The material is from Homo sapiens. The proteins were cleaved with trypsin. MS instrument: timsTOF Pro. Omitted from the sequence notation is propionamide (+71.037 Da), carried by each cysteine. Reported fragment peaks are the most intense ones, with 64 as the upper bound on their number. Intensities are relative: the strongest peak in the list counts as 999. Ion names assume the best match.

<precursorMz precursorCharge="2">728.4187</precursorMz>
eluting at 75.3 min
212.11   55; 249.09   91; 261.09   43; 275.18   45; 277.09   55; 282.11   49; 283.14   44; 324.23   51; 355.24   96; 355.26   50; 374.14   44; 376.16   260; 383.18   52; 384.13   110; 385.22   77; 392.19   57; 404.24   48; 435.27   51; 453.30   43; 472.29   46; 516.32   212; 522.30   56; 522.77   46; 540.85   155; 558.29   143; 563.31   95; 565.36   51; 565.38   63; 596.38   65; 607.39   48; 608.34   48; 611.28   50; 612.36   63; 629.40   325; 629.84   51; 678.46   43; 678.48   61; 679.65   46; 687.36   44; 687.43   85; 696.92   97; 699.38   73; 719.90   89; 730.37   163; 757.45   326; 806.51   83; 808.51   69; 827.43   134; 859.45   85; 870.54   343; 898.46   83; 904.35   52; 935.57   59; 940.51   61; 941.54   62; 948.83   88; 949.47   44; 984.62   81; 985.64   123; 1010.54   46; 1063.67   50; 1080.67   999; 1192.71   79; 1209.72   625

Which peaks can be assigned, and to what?
275.18,y2 +QK
516.32,y4 +LQ
629.40,y5 +I
757.45,y6 +Q
870.54,y7 +L
1080.67,y9 +PI
540.85,y9(2+)
1209.72,y10 +E
376.16,b3 +VM[+15.9949]E
699.38,b6 +PIL
827.43,b7 +Q
940.51,b8 +I
385.22,y3-H2O
612.36,y5-NH3
1063.67,y9-NH3
1192.71,y10-NH3
522.30,b5-CH4SO
719.90,prec-NH3(2+)
355.24,internal-ILQ
374.14,internal-M[+15.9949]EP
678.46,internal-PILQIL

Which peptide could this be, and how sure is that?
VM[+15.9949]EPILQILQQK 99%

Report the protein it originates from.
Phosphatidylinositol 4-kinase alpha (PI4KA, P42356), residues 633 to 644.

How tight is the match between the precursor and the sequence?
The calculated value is m/z 728.4156, and the resulting error is +4.2 ppm.